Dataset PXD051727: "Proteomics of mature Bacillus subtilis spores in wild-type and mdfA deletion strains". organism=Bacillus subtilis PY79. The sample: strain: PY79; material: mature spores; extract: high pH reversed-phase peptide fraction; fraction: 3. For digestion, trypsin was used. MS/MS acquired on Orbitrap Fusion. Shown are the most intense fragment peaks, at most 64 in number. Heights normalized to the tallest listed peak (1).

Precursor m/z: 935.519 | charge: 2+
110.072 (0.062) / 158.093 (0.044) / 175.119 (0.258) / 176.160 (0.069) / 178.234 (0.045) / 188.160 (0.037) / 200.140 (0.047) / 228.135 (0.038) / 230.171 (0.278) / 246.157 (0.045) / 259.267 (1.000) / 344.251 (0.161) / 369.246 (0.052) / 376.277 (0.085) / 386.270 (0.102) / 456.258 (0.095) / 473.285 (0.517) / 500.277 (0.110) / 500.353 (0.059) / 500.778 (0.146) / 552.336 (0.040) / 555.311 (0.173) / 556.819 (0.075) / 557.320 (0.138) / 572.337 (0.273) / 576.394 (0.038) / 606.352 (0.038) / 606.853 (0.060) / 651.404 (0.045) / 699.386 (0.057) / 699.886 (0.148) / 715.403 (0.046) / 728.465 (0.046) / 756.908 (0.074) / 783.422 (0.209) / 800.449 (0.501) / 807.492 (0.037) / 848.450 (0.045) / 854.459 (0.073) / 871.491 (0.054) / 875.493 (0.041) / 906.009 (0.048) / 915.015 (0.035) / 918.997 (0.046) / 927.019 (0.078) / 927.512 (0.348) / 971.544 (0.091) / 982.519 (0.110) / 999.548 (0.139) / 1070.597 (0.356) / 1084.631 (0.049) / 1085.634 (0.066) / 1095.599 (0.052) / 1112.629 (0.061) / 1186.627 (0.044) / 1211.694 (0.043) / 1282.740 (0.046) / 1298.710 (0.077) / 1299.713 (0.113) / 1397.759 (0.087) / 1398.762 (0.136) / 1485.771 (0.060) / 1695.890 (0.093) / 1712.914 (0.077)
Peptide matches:
- (tmt)-RADLDAQLVADNIAR (very high, 99%)
Calculated mass: 1869.0271 Da
Share of listed intensity explained: 57%
Backbone bonds with an ion: 11 of 14
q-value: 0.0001
Source protein: Small ribosomal subunit protein uS3 (rpsC, P21465)
Protein positions: 107-121
Protein's organism: Bacillus subtilis
Peak assignments:
175.12  y(1) +R
246.16  y(2) +A
473.29  y(4) +NI
1070.60  y(10)
1298.71  y(12) +LD
386.27  b(1) +(tmt)-R
572.34  b(3) +AD
800.45  b(5) +LD
871.49  b(6) +A
999.55  b(7) +Q
500.28  b(7)^2
1112.63  b(8) +L
556.82  b(8)^2
1211.69  b(9) +V
606.35  b(9)^2
1282.74  b(10) +A
1397.76  b(11) +D
699.39  b(11)^2
158.09  y(1)-NH3
456.26  y(4)-NH3
555.31  b(3)-NH3
783.42  b(5)-NH3
854.46  b(6)-NH3
982.52  b(7)-NH3
1095.60  b(8)-NH3
971.54  a(7)
1084.63  a(8)
200.14  int. NI-CO
228.14  int. NI
230.17  tag ion
1085.63  a(8) 13C
1299.71  y(12) 13C
1398.76  b(11) 13C